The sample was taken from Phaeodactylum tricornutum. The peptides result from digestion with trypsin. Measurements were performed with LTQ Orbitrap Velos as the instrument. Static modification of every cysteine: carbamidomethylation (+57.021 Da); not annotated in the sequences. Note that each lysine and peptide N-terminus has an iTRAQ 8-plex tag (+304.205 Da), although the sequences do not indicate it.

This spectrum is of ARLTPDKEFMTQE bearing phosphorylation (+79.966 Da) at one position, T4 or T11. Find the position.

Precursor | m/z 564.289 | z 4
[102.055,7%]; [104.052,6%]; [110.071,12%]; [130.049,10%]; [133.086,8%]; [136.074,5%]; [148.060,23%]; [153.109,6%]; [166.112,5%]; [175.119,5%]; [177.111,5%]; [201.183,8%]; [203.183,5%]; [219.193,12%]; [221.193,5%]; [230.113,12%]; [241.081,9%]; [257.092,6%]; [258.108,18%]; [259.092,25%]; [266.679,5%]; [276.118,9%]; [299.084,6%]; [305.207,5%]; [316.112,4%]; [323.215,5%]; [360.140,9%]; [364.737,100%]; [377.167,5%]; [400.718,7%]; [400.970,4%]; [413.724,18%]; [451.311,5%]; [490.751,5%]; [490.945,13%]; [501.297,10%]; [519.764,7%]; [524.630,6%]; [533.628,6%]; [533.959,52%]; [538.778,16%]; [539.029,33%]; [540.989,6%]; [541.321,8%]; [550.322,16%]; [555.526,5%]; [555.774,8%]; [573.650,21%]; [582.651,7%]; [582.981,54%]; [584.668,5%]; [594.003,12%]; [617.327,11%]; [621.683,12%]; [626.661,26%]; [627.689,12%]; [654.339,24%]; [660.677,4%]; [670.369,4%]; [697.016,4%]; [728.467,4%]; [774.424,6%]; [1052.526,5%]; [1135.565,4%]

A modification at T4 accounts for b8^3 at 533.959, b9^3 at 582.981 and b10^3 at 626.661, whereas one at T11 does not. T4 is the modified position, so the peptide reads ARLT(+79.97)PDKEFMTQE.

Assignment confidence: near certain, 99%
What each peak is: 364.737 is b4-H3PO4^2, 582.981 is b9^3, 533.959 is b8^3, 626.661 is b10^3, 259.092 is y2-NH3, 148.060 is y1, 258.108 is y2-H2O, 413.724 is b4^2, 490.945 is b7^3, 230.113 is int TQ, 130.049 is y1-H2O, 360.140 is y3-NH3, 276.118 is y2, 519.764 is b6^2, 102.055 is immonium E, 104.052 is immonium M, 774.424 is int PDKE, 377.167 is y3, 1052.526 is int PDKEFM, 266.679 is b2^2, 323.215 is b3^2, 728.467 is b4-H3PO4